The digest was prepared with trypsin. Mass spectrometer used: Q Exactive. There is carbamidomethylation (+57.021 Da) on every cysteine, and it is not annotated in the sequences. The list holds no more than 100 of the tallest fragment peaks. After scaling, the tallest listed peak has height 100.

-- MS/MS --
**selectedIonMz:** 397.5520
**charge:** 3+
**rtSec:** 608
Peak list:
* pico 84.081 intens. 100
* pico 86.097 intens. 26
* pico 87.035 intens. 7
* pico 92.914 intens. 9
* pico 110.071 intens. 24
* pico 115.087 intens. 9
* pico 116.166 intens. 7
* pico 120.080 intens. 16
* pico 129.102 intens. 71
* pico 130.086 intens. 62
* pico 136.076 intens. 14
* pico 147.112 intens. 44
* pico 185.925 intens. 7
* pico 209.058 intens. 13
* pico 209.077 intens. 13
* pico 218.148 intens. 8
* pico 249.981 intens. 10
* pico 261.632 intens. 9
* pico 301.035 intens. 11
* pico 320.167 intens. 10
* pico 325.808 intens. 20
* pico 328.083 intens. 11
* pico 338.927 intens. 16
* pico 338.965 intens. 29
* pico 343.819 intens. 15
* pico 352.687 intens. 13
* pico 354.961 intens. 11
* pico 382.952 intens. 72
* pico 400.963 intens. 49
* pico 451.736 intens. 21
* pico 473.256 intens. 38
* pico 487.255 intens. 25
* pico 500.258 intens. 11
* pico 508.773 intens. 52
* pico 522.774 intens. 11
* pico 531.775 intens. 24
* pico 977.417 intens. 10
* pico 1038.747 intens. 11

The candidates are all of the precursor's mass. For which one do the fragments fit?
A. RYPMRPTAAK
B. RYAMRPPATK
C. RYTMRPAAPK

Candidate A. The number of matched b and y ions is 7 for A, 4 for B and 3 for C.

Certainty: 99%
Assignments:
y(1) +K	147.112
y(2) +A	218.148
b(2) +RY	320.167
b(5)++ +PMR	352.687
b(7)++ +PT	451.736
b(8)++ +A	487.255
b(9)++ +A	522.774
y(1)-H2O	129.102
y(1)-NH3	130.086
y(9)-H2O++	508.773
immonium K-NH3	84.081
immonium Y	136.076